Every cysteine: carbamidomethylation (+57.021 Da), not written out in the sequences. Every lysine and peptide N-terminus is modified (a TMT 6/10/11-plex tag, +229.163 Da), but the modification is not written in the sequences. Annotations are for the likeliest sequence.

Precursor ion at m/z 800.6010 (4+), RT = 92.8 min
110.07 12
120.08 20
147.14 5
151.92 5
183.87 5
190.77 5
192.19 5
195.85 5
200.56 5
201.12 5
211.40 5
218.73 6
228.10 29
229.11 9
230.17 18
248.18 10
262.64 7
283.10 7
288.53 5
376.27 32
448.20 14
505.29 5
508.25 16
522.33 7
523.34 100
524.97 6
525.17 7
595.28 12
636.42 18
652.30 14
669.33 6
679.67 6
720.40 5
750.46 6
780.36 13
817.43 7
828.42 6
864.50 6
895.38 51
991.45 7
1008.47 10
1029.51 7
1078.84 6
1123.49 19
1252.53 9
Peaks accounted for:
imm(F)	120.08
int DL-CO	201.12
int DL	229.11
intact tag	230.17
y1	376.27
b2	508.25
y2	523.34
b3	595.28
y3	636.42
b4	652.30
y4	750.46
b5	780.36
y5	864.50
b6	895.38
b7-NH3	991.45
b7	1008.47
b8	1123.49
b9	1252.53
Potential peptides:
- YDSGQDLDEEGM(ox)NMGDFDANNIFK - possible
- YDSGQDLDEEGMNM(ox)GDFDANNIFK - possible
Same sequence; the site is what is uncertain.
Protein match: DnaJ homolog subfamily C member 7 (Dnajc7, Q9QYI3); Location: 447-470; Organism: Mus musculus; Precursor neutral mass: 3198.375 Da

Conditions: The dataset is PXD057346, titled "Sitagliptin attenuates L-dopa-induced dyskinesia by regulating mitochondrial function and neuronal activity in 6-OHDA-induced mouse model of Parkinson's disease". The sample was taken from Mus musculus. Conditions of this sample: run type: fraction series; material: striatum; mixed conditions: vehicle + L-dopa and sitagliptin + L-dopa; fraction: fraction 07. enzyme=trypsin. MS/MS on Orbitrap Exploris 240, fragmentation by HCD.